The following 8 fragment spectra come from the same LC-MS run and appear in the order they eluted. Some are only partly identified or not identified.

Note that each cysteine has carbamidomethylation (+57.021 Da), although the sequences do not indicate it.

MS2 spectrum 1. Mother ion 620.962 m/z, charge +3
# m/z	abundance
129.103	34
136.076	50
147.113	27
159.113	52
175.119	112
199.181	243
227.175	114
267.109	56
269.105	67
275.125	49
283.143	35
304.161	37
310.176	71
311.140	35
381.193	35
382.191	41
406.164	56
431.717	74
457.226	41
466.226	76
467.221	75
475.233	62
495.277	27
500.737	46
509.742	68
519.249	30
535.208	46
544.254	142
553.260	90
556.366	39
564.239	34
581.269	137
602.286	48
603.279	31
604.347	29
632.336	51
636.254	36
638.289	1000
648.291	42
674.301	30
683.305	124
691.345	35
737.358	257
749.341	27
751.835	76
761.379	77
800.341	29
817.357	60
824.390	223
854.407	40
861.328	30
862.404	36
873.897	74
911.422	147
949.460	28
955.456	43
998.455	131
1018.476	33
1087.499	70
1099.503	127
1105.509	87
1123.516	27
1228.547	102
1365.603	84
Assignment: ILMHHETSSSVGNYER with an M+1 precursor [99%]
Organism: Segatella baroniae
Residues the ladder does not order: none
Peak annotations: y(1) = 175.119, y(2) = 304.161, y(3) = 467.221, y(4) = 581.269, y(5) = 638.289, y(6) = 737.358, y(7) = 824.390, y(8) = 911.422, y(9) = 998.455, y(10) = 1099.503, y(11) = 1228.547, y(12) = 1365.603, y(12)²⁺ = 683.305, y(13)²⁺ = 751.835, y(14)²⁺ = 817.357, y(15)²⁺ = 873.897, b(2) = 227.175, b(4) = 495.277, b(5) = 632.336, b(6) = 761.379, b(6)²⁺ = 381.193, b(7)²⁺ = 431.717, b(8) = 949.460, b(8)²⁺ = 475.233, b(10) = 1123.516, y(4)-NH3 = 564.239, y(12)-H2O²⁺ = 674.301, b(8)-H2O²⁺ = 466.226, b(9)-H2O = 1018.476, b(9)-H2O²⁺ = 509.742, b(10)-H2O = 1105.509, b(10)-H2O²⁺ = 553.260, a(2) = 199.181, int. HE = 267.109, int. MH = 269.105, int. HH = 275.125, int. LMH = 382.191, int. MHH = 406.164, int. LMHH = 519.249, int. MHHE = 535.208, imm(Y) = 136.076

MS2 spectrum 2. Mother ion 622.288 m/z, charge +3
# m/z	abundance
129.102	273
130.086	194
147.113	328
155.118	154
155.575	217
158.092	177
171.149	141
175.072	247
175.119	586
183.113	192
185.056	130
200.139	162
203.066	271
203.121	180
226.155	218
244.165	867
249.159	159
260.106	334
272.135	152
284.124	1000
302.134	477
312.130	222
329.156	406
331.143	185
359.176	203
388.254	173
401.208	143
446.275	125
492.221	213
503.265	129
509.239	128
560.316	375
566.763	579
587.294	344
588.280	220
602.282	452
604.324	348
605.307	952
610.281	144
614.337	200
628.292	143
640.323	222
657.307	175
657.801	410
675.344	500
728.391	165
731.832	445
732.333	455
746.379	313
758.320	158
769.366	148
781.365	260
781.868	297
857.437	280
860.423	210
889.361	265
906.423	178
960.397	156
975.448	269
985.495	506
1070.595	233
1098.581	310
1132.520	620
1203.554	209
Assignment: DSVVMQAPEHEHGAMPK with an M+2 precursor [99%]
Organism: Segatella baroniae
Residues the ladder does not order: D1-S2, M5-Q6, P8-E9, G13-M15
Peak annotations: y(1) = 147.113, y(2) = 244.165, y(5) = 503.265, y(6) = 640.323, y(7) = 769.366, y(8) = 906.423, y(10) = 1132.520, y(10)²⁺ = 566.763, y(11) = 1203.554, y(11)²⁺ = 602.282, y(13)²⁺ = 731.832, y(14)²⁺ = 781.365, b(2) = 203.066, b(3) = 302.134, y(1)-H2O = 129.102, y(1)-NH3 = 130.086, y(2)-H2O = 226.155, y(12)-H2O²⁺ = 657.307, y(12)-NH3²⁺ = 657.801, b(2)-H2O = 185.056, b(3)-H2O = 284.124, a(2) = 175.072, int. MQ = 260.106, int. MQA = 331.143, int. VMQ = 359.176, y(13)²⁺ iso1 = 732.333, y(14)²⁺ iso1 = 781.868

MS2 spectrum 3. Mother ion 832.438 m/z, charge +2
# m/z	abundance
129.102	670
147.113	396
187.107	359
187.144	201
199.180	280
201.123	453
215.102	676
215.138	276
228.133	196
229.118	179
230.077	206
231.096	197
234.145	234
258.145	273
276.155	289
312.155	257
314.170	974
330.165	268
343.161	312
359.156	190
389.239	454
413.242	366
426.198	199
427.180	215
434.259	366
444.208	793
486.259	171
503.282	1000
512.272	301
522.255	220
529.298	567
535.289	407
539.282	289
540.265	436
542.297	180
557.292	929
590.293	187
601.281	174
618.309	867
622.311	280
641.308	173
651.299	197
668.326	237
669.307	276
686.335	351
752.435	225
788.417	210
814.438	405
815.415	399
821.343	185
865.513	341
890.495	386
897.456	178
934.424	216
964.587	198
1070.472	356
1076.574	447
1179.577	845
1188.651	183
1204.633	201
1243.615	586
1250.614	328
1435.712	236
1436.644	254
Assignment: DVVVAPANTFNPYQK with an M+1 precursor [90%]
Organism: Segatella baroniae
Residues the ladder does not order: D1-V2, P6-N11, P12-Q14
Peak annotations: y(1) = 147.113, y(4) = 535.289, y(10) = 1179.577, y(10)²⁺ = 590.293, y(11) = 1250.614, b(2) = 215.102, b(3) = 314.170, b(4) = 413.242, y(1)-H2O = 129.102, y(2)-NH3 = 258.145, a(2) = 187.107

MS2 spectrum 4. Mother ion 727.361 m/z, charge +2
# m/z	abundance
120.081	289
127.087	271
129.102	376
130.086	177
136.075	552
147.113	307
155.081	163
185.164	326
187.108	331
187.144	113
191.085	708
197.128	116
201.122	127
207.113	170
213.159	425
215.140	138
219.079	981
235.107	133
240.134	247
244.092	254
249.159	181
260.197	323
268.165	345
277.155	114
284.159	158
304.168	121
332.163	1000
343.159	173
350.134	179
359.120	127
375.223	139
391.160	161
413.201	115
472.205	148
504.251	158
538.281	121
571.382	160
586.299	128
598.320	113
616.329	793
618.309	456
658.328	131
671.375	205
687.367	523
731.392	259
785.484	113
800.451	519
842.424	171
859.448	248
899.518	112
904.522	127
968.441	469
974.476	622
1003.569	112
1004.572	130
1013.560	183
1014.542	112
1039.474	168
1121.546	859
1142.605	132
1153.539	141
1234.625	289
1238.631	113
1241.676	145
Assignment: M[Oxidation]ALFDQINEDIK with an M+1 precursor [99%]
Organism: Segatella baroniae
Residues the ladder does not order: M1-A2, N8-E9
Peak annotations: y(1) = 147.113, y(2) = 260.197, y(3) = 375.223, y(5) = 618.309, y(6) = 731.392, y(7) = 859.448, y(8) = 974.476, y(9) = 1121.546, y(10) = 1234.625, b(2) = 219.079, b(3) = 332.163, y(1)-H2O = 129.102, y(1)-NH3 = 130.086, y(7)-NH3 = 842.424, b(2)-CH4SO = 155.081, b(3)-CH4SO = 268.165, a(2) = 191.085, a(3) = 304.168, int. DQ = 244.092, int. NED = 359.120, int. FDQ = 391.160, int. INED = 472.205, imm(F) = 120.081

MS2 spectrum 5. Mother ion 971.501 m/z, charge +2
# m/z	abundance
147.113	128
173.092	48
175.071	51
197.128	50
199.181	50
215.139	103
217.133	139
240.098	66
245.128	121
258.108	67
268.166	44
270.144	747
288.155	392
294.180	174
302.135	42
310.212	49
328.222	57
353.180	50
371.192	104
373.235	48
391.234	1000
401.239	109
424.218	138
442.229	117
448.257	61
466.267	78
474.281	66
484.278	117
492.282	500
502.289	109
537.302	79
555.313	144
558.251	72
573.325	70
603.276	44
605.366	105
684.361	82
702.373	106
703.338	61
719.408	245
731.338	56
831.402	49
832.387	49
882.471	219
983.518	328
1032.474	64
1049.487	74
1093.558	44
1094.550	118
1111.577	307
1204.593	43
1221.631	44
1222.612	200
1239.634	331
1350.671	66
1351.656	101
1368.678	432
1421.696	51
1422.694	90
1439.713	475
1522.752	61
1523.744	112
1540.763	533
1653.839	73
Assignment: SSLLTAEQQTYNLTPFK with an M+1 precursor [99%]
Organism: Segatella baroniae
Residues the ladder does not order: none
Peak annotations: y(1) = 147.113, y(2) = 294.180, y(3) = 391.234, y(4) = 492.282, y(5) = 605.366, y(6) = 719.408, y(7) = 882.471, y(8) = 983.518, y(9) = 1111.577, y(10) = 1239.634, y(11) = 1368.678, y(12) = 1439.713, y(13) = 1540.763, y(14) = 1653.839, b(2) = 175.071, b(3) = 288.155, b(4) = 401.239, b(5) = 502.289, b(6) = 573.325, b(7) = 702.373, y(9)-H2O = 1093.558, y(9)-NH3 = 1094.550, y(10)-H2O = 1221.631, y(11)-H2O = 1350.671, y(11)-NH3 = 1351.656, y(12)-H2O = 1421.696, y(12)-NH3 = 1422.694, y(13)-H2O = 1522.752, y(13)-NH3 = 1523.744, b(3)-H2O = 270.144, b(5)-H2O = 484.278, b(6)-H2O = 555.313, b(7)-H2O = 684.361, b(11)-H2O = 1204.593, int. TA = 173.092, int. LT-H2O = 197.128, int. LT = 215.139, int. PF-CO = 217.133, int. EQ-H2O = 240.098, int. PF = 245.128, int. EQ = 258.108, int. TAE = 302.135, int. LLT-H2O = 310.212, int. LLT = 328.222

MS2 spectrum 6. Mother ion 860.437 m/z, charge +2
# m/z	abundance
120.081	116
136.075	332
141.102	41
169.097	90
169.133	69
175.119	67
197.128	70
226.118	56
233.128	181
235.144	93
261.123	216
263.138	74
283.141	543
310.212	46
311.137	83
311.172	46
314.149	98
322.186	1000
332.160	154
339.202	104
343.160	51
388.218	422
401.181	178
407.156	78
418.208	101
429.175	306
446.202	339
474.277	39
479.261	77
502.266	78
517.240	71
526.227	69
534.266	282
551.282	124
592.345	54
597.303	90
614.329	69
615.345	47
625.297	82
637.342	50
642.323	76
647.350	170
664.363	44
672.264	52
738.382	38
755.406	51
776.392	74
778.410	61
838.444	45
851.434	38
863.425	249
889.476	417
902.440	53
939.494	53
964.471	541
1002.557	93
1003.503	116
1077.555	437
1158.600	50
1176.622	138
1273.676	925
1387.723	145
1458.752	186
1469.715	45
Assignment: YPANPVLTSEIPDFR with an M+1 precursor [99%]
Organism: Segatella baroniae
Residues the ladder does not order: P12-D13
Peak annotations: y(1) = 175.119, y(2) = 322.186, y(4) = 534.266, y(5) = 647.350, y(6) = 776.392, y(7) = 863.425, y(8) = 964.471, y(9) = 1077.555, y(10) = 1176.622, y(11) = 1273.676, y(11)²⁺ = 637.342, y(12) = 1387.723, y(13) = 1458.752, y(14)²⁺ = 778.410, b(2) = 261.123, b(3) = 332.160, b(4) = 446.202, b(6) = 642.323, b(7) = 755.406, y(4)-NH3 = 517.240, b(3)-H2O = 314.149, b(4)-NH3 = 429.175, b(5)-NH3 = 526.227, b(6)-NH3 = 625.297, b(7)-NH3 = 738.382, b(8)-H2O = 838.444, a(2) = 233.128, a(4) = 418.208, a(6) = 614.329, precursor-NH3²⁺ = 851.434, int. PA-CO = 141.102, int. PA = 169.097, int. PV-CO = 169.133, int. PV = 197.128, int. PAN = 283.141, int. PVL = 310.212, int. NPV = 311.172, int. PANPV = 479.261, int. PANPVL = 592.345, imm(F) = 120.081, imm(Y) = 136.075

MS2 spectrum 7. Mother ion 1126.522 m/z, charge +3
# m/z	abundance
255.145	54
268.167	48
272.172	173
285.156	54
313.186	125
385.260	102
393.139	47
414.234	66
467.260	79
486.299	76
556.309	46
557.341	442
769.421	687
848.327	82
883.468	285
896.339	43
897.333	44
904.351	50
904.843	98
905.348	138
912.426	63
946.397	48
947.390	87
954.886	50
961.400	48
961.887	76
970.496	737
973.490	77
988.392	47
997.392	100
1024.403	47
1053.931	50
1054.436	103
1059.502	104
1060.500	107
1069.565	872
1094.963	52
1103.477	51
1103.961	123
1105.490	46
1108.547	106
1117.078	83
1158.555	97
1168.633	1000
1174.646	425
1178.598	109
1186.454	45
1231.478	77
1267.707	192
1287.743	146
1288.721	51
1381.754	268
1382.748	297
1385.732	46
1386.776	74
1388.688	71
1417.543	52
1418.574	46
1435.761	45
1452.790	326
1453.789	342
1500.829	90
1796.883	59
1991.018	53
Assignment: DNASPWQWQQIYAQDASGGIVFGTSASTSSSK with an M+3 precursor [25%]; else DN[Deamidated]ASPWQWQQIYAQDASGGIVFGTSASTSSSK with an M+2 precursor [20%]; else DNASPWQWQ[Deamidated]QIYAQDASGGIVFGTSASTSSSK with an M+2 precursor [5%]
Peak annotations, assuming the first: y(10) = 912.426, y(11) = 1059.502, y(12) = 1158.555, y(11) iso1 = 1060.500

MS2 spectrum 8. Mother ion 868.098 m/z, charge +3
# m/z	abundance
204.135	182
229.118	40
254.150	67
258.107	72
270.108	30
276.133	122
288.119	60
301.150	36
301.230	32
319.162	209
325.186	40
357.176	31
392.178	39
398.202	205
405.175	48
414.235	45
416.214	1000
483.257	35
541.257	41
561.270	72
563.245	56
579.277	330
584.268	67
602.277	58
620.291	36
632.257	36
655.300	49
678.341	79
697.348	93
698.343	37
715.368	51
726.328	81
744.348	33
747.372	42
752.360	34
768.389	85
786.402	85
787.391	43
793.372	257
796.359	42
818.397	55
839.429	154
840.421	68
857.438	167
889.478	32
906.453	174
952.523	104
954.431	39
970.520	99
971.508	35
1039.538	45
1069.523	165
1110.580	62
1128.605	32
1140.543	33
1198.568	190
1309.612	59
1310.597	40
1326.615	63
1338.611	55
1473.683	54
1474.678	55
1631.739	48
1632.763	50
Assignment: LDQSGTIAAISAFQEYLDVYPDGK with an M+1 precursor [99%]
Organism: Segatella baroniae
Residues the ladder does not order: L1-D2, S4-T6, S11-A12, G23-K24
Peak annotations: y(2) = 204.135, y(3) = 319.162, y(4) = 416.214, y(5) = 579.277, y(6) = 678.341, y(7) = 793.372, y(8) = 906.453, y(9) = 1069.523, y(10) = 1198.568, y(11) = 1326.615, y(12) = 1473.683, y(14) = 1631.739, b(2) = 229.118, b(3) = 357.176, b(6) = 602.277, b(7) = 715.368, b(8) = 786.402, b(9) = 857.438, b(10) = 970.520, b(12) = 1128.605, y(3)-H2O = 301.150, y(4)-H2O = 398.202, y(5)-H2O = 561.270, y(11)-NH3 = 1309.612, y(11)-NH3²⁺ = 655.300, b(6)-H2O = 584.268, b(7)-H2O = 697.348, b(7)-NH3 = 698.343, b(8)-H2O = 768.389, b(9)-H2O = 839.429, b(9)-NH3 = 840.421, b(10)-H2O = 952.523, b(11)-H2O = 1039.538, b(12)-H2O = 1110.580, int. QE = 258.107, int. PDG = 270.108, int. FQ = 276.133, int. FQE = 405.175, y(12) iso1 = 1474.678

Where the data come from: Sample from Segatella baroniae B14. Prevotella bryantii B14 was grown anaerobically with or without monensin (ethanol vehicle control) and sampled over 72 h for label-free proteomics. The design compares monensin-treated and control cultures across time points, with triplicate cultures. The proteins had been digested by trypsin. The measurements used Q Exactive HF as the mass spectrometer and HCD for fragmentation.